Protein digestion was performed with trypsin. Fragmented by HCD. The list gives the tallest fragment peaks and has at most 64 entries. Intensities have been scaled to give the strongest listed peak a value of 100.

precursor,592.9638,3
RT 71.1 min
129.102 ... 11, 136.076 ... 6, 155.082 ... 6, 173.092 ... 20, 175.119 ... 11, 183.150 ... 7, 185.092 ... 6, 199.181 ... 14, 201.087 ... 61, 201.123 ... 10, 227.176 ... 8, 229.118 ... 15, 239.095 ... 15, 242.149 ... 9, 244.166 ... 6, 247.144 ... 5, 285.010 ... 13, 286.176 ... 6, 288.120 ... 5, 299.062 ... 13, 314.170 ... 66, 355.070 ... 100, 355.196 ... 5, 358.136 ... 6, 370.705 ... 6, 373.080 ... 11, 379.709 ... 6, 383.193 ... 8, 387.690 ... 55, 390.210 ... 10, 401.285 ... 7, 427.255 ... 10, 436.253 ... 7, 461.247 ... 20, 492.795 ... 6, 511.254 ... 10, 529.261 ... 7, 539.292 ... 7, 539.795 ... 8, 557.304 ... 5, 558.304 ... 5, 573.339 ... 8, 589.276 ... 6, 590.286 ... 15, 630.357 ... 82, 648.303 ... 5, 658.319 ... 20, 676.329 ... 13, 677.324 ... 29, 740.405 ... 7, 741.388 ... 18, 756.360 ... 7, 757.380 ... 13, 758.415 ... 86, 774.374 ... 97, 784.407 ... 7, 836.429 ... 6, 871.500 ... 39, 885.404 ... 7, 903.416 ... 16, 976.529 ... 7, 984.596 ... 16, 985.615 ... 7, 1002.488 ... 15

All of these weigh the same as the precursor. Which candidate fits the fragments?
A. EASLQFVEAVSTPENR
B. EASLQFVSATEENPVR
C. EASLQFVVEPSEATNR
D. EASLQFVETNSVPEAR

(C)
Matches (b and y ions) = 6 for A, 6 for B, 13 for C and 6 for D.

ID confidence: 0.99
Peak identities:
173.092 → a2
175.119 → y1
201.087 → b2
288.120 → b3
383.193 → b4-H2O
387.690 → y7(2+)
390.210 → y3
461.247 → y4
511.254 → b5-H2O
529.261 → b5
590.286 → y5
658.319 → b6-H2O
676.329 → b6
677.324 → y6
756.360 → y7-H2O
757.380 → b7-H2O
774.374 → y7
885.404 → y8-H2O
903.416 → y8
1002.488 → y9